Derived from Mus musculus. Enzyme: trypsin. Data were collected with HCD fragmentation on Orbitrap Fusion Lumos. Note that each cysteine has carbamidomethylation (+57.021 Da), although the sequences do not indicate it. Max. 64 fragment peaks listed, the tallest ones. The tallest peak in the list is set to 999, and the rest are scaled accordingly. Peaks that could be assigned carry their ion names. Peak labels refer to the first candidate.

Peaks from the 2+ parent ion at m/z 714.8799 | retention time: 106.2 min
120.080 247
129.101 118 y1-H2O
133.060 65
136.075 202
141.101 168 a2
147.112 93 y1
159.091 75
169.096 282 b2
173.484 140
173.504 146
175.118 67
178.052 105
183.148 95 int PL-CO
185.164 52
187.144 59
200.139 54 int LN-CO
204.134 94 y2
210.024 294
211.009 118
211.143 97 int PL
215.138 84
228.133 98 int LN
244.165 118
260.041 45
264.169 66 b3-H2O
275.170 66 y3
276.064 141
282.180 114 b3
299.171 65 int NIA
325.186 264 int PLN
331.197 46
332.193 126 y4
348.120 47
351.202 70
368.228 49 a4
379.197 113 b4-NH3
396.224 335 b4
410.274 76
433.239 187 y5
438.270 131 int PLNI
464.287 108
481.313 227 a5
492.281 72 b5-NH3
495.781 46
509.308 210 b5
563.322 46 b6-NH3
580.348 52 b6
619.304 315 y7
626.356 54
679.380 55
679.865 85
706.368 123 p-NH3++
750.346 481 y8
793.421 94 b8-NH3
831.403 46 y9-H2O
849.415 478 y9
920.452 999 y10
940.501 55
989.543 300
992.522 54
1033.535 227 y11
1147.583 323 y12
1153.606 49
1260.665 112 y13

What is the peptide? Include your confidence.
APLNIAVMGETGAGK
Assignment confidence: almost certain
Next best: none in contention